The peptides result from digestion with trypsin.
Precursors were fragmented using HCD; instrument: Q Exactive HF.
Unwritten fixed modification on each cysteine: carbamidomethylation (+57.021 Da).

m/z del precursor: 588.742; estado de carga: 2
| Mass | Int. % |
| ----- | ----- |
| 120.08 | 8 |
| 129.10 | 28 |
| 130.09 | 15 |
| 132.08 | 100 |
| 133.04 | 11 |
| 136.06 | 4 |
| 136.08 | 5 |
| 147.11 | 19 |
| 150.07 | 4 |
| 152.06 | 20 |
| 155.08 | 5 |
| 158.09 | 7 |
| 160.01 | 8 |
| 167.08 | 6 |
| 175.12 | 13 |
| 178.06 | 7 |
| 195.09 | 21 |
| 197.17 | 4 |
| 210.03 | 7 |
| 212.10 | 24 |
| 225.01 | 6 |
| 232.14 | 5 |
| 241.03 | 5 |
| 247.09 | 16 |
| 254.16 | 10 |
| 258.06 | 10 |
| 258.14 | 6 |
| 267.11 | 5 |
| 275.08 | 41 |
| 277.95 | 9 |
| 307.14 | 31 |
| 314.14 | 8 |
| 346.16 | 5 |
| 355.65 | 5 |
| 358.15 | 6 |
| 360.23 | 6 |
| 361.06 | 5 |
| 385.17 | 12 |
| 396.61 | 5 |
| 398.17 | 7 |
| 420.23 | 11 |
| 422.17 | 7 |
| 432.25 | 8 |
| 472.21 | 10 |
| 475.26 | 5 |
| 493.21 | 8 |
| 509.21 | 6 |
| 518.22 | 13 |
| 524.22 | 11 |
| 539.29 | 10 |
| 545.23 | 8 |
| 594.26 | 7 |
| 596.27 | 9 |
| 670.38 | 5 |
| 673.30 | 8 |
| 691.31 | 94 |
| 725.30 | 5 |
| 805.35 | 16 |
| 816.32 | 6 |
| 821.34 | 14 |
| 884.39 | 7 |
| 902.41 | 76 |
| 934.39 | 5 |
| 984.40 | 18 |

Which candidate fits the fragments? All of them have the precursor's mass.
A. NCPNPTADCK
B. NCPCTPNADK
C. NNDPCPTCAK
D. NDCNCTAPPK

NCPNPTADCK, candidate A. b and y ions with a match: 10 for A, 4 for B, 1 for C and 1 for D.

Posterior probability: 99%
Assigned peaks: y_1-H2O 129.10, y_1-NH3 130.09, Imm-C(cam) 133.04, y_1 147.11, internal PN 212.10, a_2 247.09, b_2-NH3 258.06, b_2 275.08, y_2 307.14, y_6^2 346.16, internal PTAD 385.17, y_3 422.17, y_4 493.21, y_5 594.26, internal PNPTAD 596.27, y_6-H2O 673.30, y_6 691.31, y_7 805.35, y_8-H2O 884.39, y_8 902.41